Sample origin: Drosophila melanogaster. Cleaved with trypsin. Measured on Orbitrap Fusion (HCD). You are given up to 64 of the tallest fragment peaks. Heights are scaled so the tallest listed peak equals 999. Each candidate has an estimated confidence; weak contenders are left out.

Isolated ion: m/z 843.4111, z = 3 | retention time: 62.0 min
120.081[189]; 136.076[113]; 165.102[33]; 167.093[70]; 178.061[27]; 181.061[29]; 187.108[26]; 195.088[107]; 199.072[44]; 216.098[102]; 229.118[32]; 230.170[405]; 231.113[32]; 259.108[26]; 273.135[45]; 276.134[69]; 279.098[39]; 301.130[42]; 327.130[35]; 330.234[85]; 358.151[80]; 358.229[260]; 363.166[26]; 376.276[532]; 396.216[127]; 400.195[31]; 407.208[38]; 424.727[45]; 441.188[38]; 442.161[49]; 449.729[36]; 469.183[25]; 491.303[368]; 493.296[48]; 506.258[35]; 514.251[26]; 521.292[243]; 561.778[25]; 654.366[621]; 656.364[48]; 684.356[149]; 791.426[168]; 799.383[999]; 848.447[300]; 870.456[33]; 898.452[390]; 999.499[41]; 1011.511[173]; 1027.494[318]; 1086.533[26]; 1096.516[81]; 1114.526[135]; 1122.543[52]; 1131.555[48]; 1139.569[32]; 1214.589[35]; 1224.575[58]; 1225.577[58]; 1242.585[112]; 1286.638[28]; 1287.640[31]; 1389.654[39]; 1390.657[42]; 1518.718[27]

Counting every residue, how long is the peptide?
16 residues long.

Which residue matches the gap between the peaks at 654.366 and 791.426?
The step is 137.060; histidine (H) has residue mass 137.059 and matches it.

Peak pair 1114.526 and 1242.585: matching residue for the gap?
It works out to 128.059, which fits glutamine (Q) (residue mass 128.059).

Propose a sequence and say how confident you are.
[TMT6plex]-QYYDVESQFQYGHYDK[TMT6plex] (99%)

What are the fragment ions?
120.081 [immonium F]; 136.076 [immonium Y]; 167.093 [GH-CO internal]; 195.088 [GH internal]; 216.098 [SQ internal]; 229.118 [VE internal]; 230.170 [cleaved tag]; 273.135 [HY-CO internal]; 276.134 [QF internal]; 279.098 [YD internal]; 301.130 [HY internal]; 330.234 [a(1)]; 358.151 [YGH internal]; 358.229 [b(1)]; 363.166 [SQF internal]; 376.276 [y(1)]; 396.216 [y(4)++]; 424.727 [y(5)++]; 442.161 [YYD internal]; 491.303 [y(2)]; 493.296 [a(2)]; 506.258 [y(6)++]; 521.292 [b(2)]; 561.778 [y(7)-NH3++]; 654.366 [y(3)]; 656.364 [a(3)]; 684.356 [b(3)]; 791.426 [y(4)]; 799.383 [b(4)]; 848.447 [y(5)]; 870.456 [a(5)]; 898.452 [b(5)]; 999.499 [a(6)]; 1011.511 [y(6)]; 1027.494 [b(6)]; 1086.533 [a(7)]; 1096.516 [b(7)-H2O]; 1114.526 [b(7)]; 1122.543 [y(7)-NH3]; 1139.569 [y(7)]; 1214.589 [a(8)]; 1224.575 [b(8)-H2O]; 1225.577 [b(8)-H2O 13C]; 1242.585 [b(8)]; 1286.638 [y(8)]; 1287.640 [y(8) 13C]; 1389.654 [b(9)]; 1390.657 [b(9) 13C]

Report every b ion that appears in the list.
b1, b2, b3, b4, b5, b6, b7, b8 and b9.

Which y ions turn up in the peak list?
y1, y2, y3, y4, y5, y6, y7 and y8.

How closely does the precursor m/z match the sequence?
That is an error of +2.1 ppm, since the calculated m/z is 843.4093.

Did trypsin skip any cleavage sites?
No, none.